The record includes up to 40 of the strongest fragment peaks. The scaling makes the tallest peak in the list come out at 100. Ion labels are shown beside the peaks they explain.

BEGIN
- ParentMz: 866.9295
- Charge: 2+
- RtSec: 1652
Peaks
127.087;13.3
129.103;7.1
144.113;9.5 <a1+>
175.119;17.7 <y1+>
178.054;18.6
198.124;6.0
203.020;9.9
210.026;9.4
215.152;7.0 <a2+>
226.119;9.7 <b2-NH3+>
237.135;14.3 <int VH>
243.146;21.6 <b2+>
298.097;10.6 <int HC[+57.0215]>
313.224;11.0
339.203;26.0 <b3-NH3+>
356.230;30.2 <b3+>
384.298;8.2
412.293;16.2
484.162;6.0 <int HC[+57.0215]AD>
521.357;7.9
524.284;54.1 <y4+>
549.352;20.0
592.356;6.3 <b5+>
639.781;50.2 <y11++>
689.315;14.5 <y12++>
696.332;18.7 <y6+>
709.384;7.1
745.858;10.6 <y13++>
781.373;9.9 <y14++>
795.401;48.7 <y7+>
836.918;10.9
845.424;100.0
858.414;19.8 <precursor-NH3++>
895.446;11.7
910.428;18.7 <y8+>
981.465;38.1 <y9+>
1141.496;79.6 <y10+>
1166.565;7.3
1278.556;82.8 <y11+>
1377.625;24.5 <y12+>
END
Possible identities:
  K[+43.0058]AIVHC[+57.0215]ADVGDFTTR | 75%
  [+43.0058]-KAIVHC[+57.0215]ADVGDFTTR | 15%
Too few site-determining ions to place the modification firmly.
Source protein: Bacterioferritin (bfrA, A0A0S4KWQ3); Residues: 103-117; Precursor neutral mass: 1731.844 Da

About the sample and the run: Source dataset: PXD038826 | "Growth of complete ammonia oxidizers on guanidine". The sample was taken from Candidatus Nitrospira inopinata. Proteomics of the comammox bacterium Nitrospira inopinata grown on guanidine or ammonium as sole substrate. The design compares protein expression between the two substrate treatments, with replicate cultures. Peptides were produced with trypsin as the protease. Tandem mass spectra were obtained on Q Exactive HF by means of HCD fragmentation.